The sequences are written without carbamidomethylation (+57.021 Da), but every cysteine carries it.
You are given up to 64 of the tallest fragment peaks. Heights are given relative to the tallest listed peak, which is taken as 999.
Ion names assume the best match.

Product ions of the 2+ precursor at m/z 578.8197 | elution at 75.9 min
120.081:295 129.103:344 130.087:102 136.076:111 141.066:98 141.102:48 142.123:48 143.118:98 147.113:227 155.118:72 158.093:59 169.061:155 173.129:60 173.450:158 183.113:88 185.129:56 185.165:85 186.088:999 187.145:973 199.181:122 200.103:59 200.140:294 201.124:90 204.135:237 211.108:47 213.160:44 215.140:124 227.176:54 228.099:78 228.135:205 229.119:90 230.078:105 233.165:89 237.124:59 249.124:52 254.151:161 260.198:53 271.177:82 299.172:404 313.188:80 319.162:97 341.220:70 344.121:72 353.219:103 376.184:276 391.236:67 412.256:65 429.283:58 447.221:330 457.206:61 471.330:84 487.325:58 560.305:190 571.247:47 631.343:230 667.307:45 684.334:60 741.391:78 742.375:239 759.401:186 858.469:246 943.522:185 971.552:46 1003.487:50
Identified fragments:
- y1-H2O, 129.103
- y1-NH3, 130.087
- y1, 147.113
- a2, 158.093
- b2-NH3, 169.061
- AL internal, 185.129
- IV-CO internal, 185.165
- b2, 186.088
- QA internal, 200.103
- NI-CO internal, 200.140
- y2, 204.135
- IV internal, 213.160
- NI internal, 228.135
- GDG internal, 230.078
- a3, 271.177
- b3, 299.172
- QAL internal, 313.188
- y3, 319.162
- IVQ internal, 341.220
- y4, 376.184
- IVQA internal, 412.256
- y5, 447.221
- y6, 560.305
- y7, 631.343
- y8-H2O, 741.391
- y8-NH3, 742.375
- y8, 759.401
- y9, 858.469
- y10, 971.552
Rank 1: ANIVQALAGDGK, almost certain
Chemical formula: C49H85N15O17
Monoisotopic mass: 1155.6248 Da
Error: +0.1 ppm
Stretches of unproven order: A1-N2

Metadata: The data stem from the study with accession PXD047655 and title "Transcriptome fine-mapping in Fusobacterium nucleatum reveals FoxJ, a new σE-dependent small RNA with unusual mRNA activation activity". Taxon: Fusobacterium nucleatum subsp. nucleatum ATCC 23726. Sample conditions: strain: ATCC 23726; material: cells; genome: NZ_CP028109.1. The digestion used trypsin. These are HCD spectra acquired on Orbitrap Fusion.